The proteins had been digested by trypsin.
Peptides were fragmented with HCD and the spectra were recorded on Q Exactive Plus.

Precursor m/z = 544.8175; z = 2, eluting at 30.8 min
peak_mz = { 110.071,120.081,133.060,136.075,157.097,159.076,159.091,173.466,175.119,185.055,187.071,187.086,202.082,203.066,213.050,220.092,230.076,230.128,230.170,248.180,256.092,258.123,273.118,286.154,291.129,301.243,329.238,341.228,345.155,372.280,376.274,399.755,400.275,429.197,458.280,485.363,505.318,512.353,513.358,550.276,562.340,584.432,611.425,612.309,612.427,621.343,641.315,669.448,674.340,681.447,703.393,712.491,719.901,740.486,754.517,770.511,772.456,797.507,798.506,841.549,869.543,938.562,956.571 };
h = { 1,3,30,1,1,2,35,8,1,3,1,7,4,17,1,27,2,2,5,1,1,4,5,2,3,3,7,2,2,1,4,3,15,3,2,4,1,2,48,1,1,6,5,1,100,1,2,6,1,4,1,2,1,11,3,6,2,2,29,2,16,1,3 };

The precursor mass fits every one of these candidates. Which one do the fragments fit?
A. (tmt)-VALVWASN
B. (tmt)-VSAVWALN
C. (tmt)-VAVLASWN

The answer is (tmt)-VALVWASN, option A. The matched b and y ions number 10 for A, 4 for B and 6 for C.

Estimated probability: 99%
Identified fragments: {"612.427": "b4", "513.358": "b3", "159.091": "imm(W)", "133.060": "y1", "798.506": "b5", "220.092": "y2", "203.066": "y2-NH3", "869.543": "b6", "400.275": "b2", "329.238": "b1", "584.432": "a4", "770.511": "a5", "273.118": "y3-H2O", "230.170": "cleaved tag", "202.082": "y2-H2O", "485.363": "a3", "258.123": "int WA", "956.571": "b7", "291.129": "y3", "301.243": "a1", "159.076": "int AS", "230.128": "int WA-CO", "345.155": "int WAS", "841.549": "a6", "286.154": "int VW", "938.562": "b7-H2O", "372.280": "a2"}